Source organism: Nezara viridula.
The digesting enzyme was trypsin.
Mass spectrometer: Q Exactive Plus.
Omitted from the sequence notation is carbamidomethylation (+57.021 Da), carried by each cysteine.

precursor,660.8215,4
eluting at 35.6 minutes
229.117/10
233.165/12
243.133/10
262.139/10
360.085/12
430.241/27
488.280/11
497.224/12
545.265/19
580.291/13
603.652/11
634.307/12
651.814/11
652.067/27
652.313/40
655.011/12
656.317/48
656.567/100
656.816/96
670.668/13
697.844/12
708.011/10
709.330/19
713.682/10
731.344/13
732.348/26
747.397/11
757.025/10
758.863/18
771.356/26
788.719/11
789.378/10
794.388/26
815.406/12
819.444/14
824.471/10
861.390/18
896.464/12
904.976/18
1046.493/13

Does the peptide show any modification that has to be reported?
None.

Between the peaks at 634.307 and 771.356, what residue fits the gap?
Between the peaks lies a gap of 137.049, matching histidine (H), for which the residue mass is 137.059.

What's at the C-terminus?
K, lysine.

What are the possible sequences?
* QMLEEHDKLVEEIFQHEDKDK [99%]

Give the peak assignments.
internal VE = 229.117 | internal LE = 243.133 | y_2+ = 262.139 | b_8-H2O++ = 497.224 | y_9++ = 580.291 | y_5+ = 634.307 | precursor-H2O++++ = 656.317 | precursor-NH3++++ = 656.567 | precursor-NH3++++ iso1 = 656.816 | y_16+++ = 670.668 | y_11++ = 709.330 | y_17+++ = 713.682 | b_12-H2O++ = 732.348 | y_12++ = 758.863 | y_6+ = 771.356 | b_13-NH3++ = 789.378 | y_19+++ = 794.388 | y_13++ = 815.406 | y_8+ = 1046.493

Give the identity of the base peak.
The ion at m/z 656.567 is precursor-NH3++++, corresponding to the whole peptide after loss of ammonia.

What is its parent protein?
peptidylprolyl isomerase (NEZAVI_LOCUS1683, A0A9P0E8S2), residues 189 to 209.